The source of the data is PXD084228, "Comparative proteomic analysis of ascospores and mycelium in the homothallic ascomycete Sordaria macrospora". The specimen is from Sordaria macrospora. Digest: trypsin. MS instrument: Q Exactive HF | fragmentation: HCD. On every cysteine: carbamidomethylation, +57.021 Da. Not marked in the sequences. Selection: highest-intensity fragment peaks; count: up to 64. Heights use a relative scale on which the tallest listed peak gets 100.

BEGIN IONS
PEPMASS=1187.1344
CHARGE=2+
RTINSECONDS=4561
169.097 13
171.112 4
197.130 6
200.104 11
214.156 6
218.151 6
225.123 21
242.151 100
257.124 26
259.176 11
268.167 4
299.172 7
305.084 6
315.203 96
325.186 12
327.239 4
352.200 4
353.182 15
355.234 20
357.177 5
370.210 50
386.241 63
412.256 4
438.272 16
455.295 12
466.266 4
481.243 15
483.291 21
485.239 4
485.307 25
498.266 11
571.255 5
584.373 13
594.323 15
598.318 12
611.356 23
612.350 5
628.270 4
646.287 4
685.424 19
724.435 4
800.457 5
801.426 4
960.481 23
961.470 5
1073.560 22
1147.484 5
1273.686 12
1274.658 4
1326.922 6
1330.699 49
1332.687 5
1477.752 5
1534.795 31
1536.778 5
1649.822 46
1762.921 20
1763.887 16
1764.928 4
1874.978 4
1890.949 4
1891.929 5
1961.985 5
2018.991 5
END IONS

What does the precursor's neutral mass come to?
It comes to 2372.254 Da, via (m/z − 1.00728) × 2.

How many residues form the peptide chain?
23 amino acid residues.

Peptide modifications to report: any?
The answer is no.

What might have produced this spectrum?
1) IQLGAQIDGFGSIICDTVVAPAK | confident

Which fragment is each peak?
| m/z | ion |
|---|---|
| 218.151 | y2 |
| 315.203 | y3 |
| 386.241 | y4 |
| 485.307 | y5 |
| 584.373 | y6 |
| 685.424 | y7 |
| 800.457 | y8 |
| 960.481 | y9 |
| 1073.560 | y10 |
| 1273.686 | y12 |
| 1330.699 | y13 |
| 1477.752 | y14 |
| 1534.795 | y15 |
| 1649.822 | y16 |
| 1762.921 | y17 |
| 1890.949 | y18 |
| 1961.985 | y19 |
| 2018.991 | y20 |
| 242.151 | b2 |
| 355.234 | b3 |
| 412.256 | b4 |
| 483.291 | b5 |
| 611.356 | b6 |
| 724.435 | b7 |
| 225.123 | b2-NH3 |
| 466.266 | b5-NH3 |
| 594.323 | b6-NH3 |
| 214.156 | a2 |
| 327.239 | a3 |
| 455.295 | a5 |
| 169.097 | internal-AP |
| 171.112 | internal-LG |
| 200.104 | internal-AQ |
| 257.124 | internal-GAQ |
| 268.167 | internal-VAP |
| 299.172 | internal-QLG |
| 357.177 | internal-QID |
| 370.210 | internal-QLGA |

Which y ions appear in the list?
y2, y3, y4, y5, y6, y7, y8, y9, y10, y12, y13, y14, y15, y16, y17, y18, y19 and y20.

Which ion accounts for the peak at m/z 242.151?
The peak at m/z 242.151 belongs to b2, i.e. the first 2 residues (IQ), charge 1+.